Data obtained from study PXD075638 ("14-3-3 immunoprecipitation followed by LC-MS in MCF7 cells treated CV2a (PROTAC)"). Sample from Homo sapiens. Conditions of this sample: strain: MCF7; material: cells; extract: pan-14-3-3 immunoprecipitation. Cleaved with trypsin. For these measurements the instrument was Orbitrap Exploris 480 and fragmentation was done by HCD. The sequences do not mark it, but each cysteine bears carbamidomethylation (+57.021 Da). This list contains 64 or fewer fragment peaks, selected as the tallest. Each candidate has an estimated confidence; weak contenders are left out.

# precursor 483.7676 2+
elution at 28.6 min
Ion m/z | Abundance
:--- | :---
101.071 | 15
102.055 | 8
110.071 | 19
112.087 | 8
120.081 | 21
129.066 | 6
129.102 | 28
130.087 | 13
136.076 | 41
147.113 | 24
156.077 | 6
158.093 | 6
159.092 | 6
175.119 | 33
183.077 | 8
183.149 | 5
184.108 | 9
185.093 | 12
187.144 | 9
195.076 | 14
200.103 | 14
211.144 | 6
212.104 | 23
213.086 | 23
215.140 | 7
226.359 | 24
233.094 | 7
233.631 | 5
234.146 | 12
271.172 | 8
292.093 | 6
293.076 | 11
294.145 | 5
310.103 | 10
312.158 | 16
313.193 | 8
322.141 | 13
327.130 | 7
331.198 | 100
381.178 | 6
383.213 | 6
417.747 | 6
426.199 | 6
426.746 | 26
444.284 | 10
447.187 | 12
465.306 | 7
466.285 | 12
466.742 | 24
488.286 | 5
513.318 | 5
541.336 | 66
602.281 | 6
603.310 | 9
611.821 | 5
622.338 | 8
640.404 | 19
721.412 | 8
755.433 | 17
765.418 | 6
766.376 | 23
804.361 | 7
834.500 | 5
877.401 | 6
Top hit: NPDVPLPSK
Assignment confidence: very strong, 99%
Mods: none; Chemical formula: C43H71N11O14; Calculated monoisotopic mass: 965.5182 Da; Mass error: +2.5 ppm; Cleavages seen: 8 of 8; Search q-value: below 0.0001; Protein's organism: Homo sapiens; Measured neutral mass: 965.521 Da; Order not fixed by the main ion series: none
Identified fragments: {"147.11": "y1", "234.15": "y2", "331.20": "y3", "444.28": "y4", "541.34": "y5", "271.17": "y5 2+", "640.40": "y6", "755.43": "y7", "426.75": "y8 2+", "212.10": "b2", "327.13": "b3", "426.20": "b4", "129.10": "y1-H2O", "130.09": "y1-NH3", "195.08": "b2-NH3", "310.10": "b3-NH3", "184.11": "a2", "183.15": "internal PL-CO", "185.09": "internal PS", "211.14": "internal PL", "213.09": "internal PD", "312.16": "internal PDV"}